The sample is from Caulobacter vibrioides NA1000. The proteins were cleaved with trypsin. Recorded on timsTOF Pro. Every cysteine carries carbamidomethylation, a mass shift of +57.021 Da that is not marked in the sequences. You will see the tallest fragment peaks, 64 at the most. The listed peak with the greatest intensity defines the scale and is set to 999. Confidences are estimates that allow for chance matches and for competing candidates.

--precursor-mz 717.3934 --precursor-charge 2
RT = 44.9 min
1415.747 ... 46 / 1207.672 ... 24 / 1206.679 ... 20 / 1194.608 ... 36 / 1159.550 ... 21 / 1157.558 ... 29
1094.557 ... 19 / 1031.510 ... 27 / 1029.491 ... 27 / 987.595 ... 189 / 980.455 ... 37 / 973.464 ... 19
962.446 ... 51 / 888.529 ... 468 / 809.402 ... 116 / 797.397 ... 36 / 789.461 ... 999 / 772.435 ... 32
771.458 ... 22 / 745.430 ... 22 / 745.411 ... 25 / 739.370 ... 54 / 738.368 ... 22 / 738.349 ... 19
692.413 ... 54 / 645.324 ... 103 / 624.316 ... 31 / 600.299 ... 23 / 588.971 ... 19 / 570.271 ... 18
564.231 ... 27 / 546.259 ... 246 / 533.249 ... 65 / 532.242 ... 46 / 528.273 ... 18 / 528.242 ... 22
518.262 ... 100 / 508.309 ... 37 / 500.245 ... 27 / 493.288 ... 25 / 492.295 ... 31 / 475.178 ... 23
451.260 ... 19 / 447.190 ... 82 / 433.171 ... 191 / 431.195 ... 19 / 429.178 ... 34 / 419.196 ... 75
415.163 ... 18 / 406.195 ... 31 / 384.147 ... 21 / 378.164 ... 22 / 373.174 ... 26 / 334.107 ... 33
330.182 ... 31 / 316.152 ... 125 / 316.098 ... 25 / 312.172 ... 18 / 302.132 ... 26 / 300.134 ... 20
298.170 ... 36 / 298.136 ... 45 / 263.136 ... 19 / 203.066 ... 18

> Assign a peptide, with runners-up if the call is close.
IDSMVVPTVLFGR
Estimated confidence: confident, 99%

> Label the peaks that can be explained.
y7 789.461
y8 888.529
b5 546.259
internal-DSMV 433.171
y9 987.595
b3 316.152
b6 645.324
a5 518.262
b4 447.190
a4 419.196
y6 692.413
b3-H2O 298.136
b4-H2O 429.178
internal-DSM 334.107
y7-NH3 772.435
internal-MVV 330.182
y4 492.295
internal-DSM-H2O 316.098
b5-H2O 528.242
y7-H2O 771.458
internal-DS 203.066
Probably co-isolated: EYVGHGHTVIVQSGAGLGAGYADDVYVK (4+), giving y4 508.309, y6 738.368, y7 809.402, b9 980.455, y9 1029.491